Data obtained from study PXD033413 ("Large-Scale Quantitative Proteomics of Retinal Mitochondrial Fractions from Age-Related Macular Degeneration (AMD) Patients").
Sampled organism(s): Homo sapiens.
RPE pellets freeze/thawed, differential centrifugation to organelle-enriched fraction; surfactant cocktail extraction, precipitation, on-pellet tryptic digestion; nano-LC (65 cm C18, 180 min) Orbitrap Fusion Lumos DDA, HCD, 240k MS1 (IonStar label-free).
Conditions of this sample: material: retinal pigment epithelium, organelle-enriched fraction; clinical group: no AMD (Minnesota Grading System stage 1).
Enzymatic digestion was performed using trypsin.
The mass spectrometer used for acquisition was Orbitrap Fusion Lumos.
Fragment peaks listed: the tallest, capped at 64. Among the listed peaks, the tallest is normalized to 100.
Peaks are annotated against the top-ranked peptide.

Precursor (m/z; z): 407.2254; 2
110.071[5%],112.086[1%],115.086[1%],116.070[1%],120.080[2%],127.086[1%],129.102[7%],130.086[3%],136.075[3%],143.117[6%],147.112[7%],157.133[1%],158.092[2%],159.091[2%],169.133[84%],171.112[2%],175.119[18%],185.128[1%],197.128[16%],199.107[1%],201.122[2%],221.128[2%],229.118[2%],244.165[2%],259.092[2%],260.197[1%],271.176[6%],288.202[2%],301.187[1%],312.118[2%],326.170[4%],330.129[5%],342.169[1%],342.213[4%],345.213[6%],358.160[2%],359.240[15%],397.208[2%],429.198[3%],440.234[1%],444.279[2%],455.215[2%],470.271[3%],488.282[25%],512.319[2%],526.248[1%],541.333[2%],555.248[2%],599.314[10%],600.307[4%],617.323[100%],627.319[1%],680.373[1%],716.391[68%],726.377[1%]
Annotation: y5 at 617.323, a2 at 169.133, y6 at 716.391, y4 at 488.282, y1 at 175.119, b2 at 197.128, y3 at 359.240, y5-H2O at 599.314, y2-NH3 at 271.176, int(EEA) at 330.129, y3-NH3 at 342.213, b3 at 326.170, y4-H2O at 470.271, int(VEEA) at 429.198, y1-NH3 at 158.092, y2 at 288.202, int(VEE) at 358.160, int(EEA-H2O) at 312.118, int(EE) at 259.092, int(VE) at 229.118, b4 at 455.215, int(VE-CO) at 201.122, int(AI-CO) at 157.133, b5 at 526.248, int(AI) at 185.128, immonium R-NH3 at 112.086
Interpretation: PVEEAIR
Probability correct: 0.99
Modifications: none; Monoisotopic mass: 812.4392 Da; Mass error: -3.6 ppm; Share of listed intensity explained: 84%; Bond coverage: 6 of 6; Species: Homo sapiens; Termini: one end was not made by the enzyme; Residues whose order the peaks leave open: none